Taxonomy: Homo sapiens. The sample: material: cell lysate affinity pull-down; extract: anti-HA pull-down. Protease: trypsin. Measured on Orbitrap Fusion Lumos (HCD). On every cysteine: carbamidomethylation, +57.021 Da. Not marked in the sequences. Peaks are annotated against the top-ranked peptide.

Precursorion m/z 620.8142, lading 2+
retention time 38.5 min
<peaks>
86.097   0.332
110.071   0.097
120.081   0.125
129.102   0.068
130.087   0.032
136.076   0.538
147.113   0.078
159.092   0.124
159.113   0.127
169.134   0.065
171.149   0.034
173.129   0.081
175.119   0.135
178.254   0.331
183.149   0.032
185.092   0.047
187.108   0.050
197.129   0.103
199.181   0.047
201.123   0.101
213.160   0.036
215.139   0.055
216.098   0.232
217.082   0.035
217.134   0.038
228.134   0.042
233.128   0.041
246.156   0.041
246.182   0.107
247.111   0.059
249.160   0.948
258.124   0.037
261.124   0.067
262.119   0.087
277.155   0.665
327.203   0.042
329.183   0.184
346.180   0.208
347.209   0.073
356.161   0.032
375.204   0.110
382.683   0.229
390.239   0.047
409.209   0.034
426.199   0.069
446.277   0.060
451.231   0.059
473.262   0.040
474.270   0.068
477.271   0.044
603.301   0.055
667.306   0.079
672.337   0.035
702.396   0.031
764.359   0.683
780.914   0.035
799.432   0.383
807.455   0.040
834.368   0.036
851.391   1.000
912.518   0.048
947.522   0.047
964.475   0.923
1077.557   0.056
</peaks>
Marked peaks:
175.119: y(1)
451.231: y(3)
667.306: y(5)
764.359: y(6)
382.683: y(6)^2
851.391: y(7)
426.199: y(7)^2
964.475: y(8)
1077.557: y(9)
277.155: b(2)
390.239: b(3)
477.271: b(4)
834.368: y(7)-17
249.160: a(2)
173.129: internal-IS-28
185.092: internal-SP
201.123: internal-IS
217.082: internal-SE
86.097: imm. L/I
120.081: imm. F
136.076: imm. Y
Potential peptides:
  YLISPSEFER (high, 99%)
Molecular formula: C57H85N13O18
Mass error: +0.2 ppm
Intensity explained: 64%
Cleavages seen: 7 of 9
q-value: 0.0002
Precursor neutral mass: 1239.614 Da